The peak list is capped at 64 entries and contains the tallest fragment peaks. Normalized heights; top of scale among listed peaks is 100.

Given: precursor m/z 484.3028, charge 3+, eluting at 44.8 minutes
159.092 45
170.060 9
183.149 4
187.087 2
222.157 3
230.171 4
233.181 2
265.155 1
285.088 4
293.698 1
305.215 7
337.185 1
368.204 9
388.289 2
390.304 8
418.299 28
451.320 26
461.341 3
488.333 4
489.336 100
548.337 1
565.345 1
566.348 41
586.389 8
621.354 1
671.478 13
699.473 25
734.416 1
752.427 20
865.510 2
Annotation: y1 +K(+304.21) = 451.320, y2 +D = 566.348, y3 +W = 752.427, y4 +I = 865.510, b1 +(+304.21)-L = 418.299, b2 +A = 489.336, b3 +P = 586.389, b4 +I = 699.473, y2-H2O = 548.337, y3-H2O = 734.416, y3-NH3 2+ = 368.204, a1 = 390.304, a2 = 461.341, a4 = 671.478, Imm-W = 159.092, tag ion = 305.215
Rank 1: (+304.21)-LAPIWDK(+304.21)
How sure: 0.99
Chemical formula: C57[13C]14H113N11[15N]4O16; Monoisotopic mass: 1449.8841 Da; Bonds covered: 6 of 6; Protein: Protein disulfide-isomerase (P4hb, P09103); Location: 405-411; Cleavage: one end was not made by the enzyme; Order not fixed by the main ion series: none

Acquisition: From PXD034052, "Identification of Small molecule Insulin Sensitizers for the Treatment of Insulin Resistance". The material is from Mus musculus. Sample conditions: multiplex: pooled TMTpro-16plex channels of mixed experimental conditions. Proteins were proteolysed with trypsin. MS instrument: Orbitrap Eclipse | fragmentation: HCD.